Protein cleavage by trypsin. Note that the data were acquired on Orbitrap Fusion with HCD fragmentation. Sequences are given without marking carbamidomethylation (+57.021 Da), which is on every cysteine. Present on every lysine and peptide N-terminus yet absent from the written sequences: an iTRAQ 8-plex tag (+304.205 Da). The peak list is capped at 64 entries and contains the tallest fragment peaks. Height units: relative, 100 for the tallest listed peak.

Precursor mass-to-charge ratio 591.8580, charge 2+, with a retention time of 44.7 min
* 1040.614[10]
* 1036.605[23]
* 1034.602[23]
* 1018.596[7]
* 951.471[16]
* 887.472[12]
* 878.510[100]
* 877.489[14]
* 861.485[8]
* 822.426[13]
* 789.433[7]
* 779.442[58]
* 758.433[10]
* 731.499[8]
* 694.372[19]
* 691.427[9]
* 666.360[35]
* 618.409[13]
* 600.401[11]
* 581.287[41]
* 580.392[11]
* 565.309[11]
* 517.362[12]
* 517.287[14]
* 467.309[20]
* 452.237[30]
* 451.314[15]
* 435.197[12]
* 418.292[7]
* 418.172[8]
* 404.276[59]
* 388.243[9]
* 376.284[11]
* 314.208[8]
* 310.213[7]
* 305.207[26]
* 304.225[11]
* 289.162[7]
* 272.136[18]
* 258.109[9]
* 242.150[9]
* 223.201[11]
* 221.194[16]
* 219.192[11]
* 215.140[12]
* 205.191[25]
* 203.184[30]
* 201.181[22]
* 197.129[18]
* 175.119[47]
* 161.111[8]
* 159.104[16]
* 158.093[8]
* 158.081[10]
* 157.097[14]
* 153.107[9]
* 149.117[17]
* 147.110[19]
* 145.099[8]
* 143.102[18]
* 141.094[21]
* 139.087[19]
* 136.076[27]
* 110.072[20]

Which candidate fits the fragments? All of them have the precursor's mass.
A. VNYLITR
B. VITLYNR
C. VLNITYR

Answer: B
Matches among the b and y ions: 3 for A, 9 for B and 5 for C.

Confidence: confident
What each peak is: Y immonium at 136.076, y1-NH3 at 158.093, y1 at 175.119, y2-NH3 at 272.136, y2 at 289.162, a1 at 376.284, b1 at 404.276, y3-NH3 at 435.197, b2 at 517.362, y4 at 565.309, b3-H2O at 600.401, b3 at 618.409, y5 at 666.360, b4 at 731.499, y6 at 779.442